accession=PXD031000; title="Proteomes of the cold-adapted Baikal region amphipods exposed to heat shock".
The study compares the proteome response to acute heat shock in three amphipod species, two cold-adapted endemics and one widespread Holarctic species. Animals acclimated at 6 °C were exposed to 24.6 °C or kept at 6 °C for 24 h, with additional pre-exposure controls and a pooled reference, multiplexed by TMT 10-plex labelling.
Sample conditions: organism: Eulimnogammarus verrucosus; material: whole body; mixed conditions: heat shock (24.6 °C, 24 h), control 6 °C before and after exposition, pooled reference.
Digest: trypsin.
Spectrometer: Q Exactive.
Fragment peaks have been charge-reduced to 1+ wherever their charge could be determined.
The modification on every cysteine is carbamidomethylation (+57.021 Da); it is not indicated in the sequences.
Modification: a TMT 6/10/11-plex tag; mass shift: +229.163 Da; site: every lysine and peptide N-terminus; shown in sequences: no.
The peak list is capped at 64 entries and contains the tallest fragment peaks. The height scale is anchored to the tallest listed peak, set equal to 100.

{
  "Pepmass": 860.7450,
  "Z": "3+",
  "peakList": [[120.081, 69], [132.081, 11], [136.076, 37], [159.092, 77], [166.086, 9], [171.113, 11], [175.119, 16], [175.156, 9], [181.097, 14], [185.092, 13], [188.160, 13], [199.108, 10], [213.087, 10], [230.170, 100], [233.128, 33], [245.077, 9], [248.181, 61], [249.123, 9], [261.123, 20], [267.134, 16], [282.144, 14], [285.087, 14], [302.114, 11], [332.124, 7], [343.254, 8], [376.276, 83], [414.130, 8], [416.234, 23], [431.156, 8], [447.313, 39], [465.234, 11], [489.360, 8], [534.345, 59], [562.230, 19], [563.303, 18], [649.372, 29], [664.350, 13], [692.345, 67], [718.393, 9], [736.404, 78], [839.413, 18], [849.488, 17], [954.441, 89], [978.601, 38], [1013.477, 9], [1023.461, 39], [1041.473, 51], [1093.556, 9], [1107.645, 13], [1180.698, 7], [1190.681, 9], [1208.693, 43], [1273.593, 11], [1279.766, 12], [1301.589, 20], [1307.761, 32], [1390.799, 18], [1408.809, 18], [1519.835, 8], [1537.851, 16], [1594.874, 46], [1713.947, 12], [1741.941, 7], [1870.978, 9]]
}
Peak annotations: y1 +K at 376.276; y2 +A at 447.313; y3 +S at 534.345; y4 +D at 649.372; y5 +S at 736.404; y6 +I at 849.488; y8 +DE at 1093.556; b2 +GE at 416.234; b3 +F at 563.303; b4 +E at 692.345; b5 +F at 839.413; b6 +D at 954.441; b7 +S at 1041.473; b9 +PY at 1301.589; y5-H2O at 718.393; b7-H2O at 1023.461; a4 at 664.350; a7 at 1013.477; a9 at 1273.593; SP internal at 185.092; PY-CO internal at 233.128; DE internal at 245.077; PY internal at 261.123; WD internal at 302.114; WDE internal at 431.156; PYWD internal at 562.230; immonium F at 120.081; immonium Y at 136.076; immonium W at 159.092; tag ion at 230.170
Likeliest peptide: GEFEFDSPYWDEISDSAK
ID confidence: 0.99
Theoretical neutral mass: 2579.2110 Da
Matched intensity: 66%
Backbone bonds with an ion: 14 of 17
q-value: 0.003
Observed mass: 2579.213 Da
Residues the ladder does not order: G1-E2, P8-Y9, D11-E12